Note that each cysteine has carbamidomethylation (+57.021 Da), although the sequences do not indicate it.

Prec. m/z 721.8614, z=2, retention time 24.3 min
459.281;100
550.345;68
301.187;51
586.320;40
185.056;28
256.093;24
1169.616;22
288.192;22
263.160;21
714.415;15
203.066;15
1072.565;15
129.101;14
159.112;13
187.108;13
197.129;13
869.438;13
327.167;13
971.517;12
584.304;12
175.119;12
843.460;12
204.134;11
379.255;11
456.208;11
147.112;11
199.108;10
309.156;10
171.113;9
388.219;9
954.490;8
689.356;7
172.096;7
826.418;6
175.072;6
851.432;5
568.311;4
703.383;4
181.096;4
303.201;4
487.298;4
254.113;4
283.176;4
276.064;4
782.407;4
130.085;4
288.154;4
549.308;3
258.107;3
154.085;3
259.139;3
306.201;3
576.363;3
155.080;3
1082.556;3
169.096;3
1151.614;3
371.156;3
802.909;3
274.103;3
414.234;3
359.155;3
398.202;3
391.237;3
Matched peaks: 301.19: y3, 586.32: y6, 185.06: b2-18, 256.09: b3-18, 1169.62: y11, 714.42: y7, 203.07: b2, 1072.57: y10, 129.10: y1-18, 187.11: y2-17, 327.17: PTQ internal, 971.52: y9, 584.30: PTQEK internal, 843.46: y8, 204.13: y2, 456.21: PTQE internal, 147.11: y1, 199.11: PT internal, 309.16: PTQ-18 internal, 171.11: PT-28 internal, 388.22: y4, 954.49: y9-17, 175.07: a2, 568.31: y6-18, 181.10: PT-18 internal, 283.18: y3-18, 130.09: y1-17, 258.11: QE internal, 155.08: PG internal, 169.10: AP internal, 1151.61: y11-18, 371.16: b4, 274.10: b3, 414.23: KPTS internal, 359.16: TQE internal, 398.20: APTQ internal
Interpretation: DSAPTQEKPTSPGK
Confidence: confident
Modifications: none; Calculated monoisotopic mass: 1441.7049 Da; Precursor mass error: +2.3 ppm; Protein: Sorbin and SH3 domain-containing protein 1 (SORBS1, Q9BX66); Order taken from the database: D1-S2, P9-T10

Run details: In terms of species, the sample is from Homo sapiens. Experimental condition: clinical group: histologically normal; time: adult; material: rectum; extract: basic reversed-phase peptide fractionation; method: basic reversed-phase fractionation, LTQ Orbitrap Elite; fraction: 10. The fragmentation method was HCD.